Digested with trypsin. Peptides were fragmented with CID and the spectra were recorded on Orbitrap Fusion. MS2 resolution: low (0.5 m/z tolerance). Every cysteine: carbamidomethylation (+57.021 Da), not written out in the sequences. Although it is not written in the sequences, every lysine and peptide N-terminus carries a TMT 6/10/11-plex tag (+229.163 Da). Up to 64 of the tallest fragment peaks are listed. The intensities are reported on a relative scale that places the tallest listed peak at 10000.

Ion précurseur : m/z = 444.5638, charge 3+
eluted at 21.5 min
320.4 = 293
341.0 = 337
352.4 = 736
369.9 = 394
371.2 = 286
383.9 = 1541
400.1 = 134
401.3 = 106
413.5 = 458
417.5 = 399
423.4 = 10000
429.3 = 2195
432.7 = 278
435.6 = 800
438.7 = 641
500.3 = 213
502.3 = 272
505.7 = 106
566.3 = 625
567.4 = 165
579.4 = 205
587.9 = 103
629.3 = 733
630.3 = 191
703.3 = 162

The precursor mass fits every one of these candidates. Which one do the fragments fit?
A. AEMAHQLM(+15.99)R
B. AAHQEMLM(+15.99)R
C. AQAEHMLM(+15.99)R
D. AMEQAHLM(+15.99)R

C - AQAEHMLM(+15.99)R. Matched b and y ion counts: 3 for A, 5 for B, 10 for C and 4 for D.

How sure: 0.90
Close rivals: AQAEHM(+15.99)LMR (0.05)
Peak identities under the best match:
352.4	y5++
383.9	b5++
429.3	b2
500.3	b3
566.3	y4
567.4	y4 M+1
579.4	b8++
629.3	b4
630.3	b4 M+1